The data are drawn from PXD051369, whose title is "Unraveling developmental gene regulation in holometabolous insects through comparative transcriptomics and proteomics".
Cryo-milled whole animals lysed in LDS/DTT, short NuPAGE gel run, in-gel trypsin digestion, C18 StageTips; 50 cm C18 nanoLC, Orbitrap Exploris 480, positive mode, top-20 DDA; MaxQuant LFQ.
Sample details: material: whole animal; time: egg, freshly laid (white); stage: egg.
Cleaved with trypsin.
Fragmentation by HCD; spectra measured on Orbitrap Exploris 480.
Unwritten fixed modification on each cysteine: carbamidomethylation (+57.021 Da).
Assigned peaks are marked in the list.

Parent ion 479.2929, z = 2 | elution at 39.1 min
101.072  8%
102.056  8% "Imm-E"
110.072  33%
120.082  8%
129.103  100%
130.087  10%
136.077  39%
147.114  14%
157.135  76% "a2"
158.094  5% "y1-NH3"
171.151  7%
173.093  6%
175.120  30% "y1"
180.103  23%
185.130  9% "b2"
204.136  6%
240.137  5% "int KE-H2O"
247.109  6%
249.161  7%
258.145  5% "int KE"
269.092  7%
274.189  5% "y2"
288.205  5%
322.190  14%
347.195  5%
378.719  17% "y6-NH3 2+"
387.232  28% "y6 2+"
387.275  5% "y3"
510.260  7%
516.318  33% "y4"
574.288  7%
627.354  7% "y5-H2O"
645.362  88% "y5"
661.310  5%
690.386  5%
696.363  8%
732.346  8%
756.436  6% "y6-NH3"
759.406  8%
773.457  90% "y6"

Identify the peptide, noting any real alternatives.
AIKEELVR
Match probability: 0.99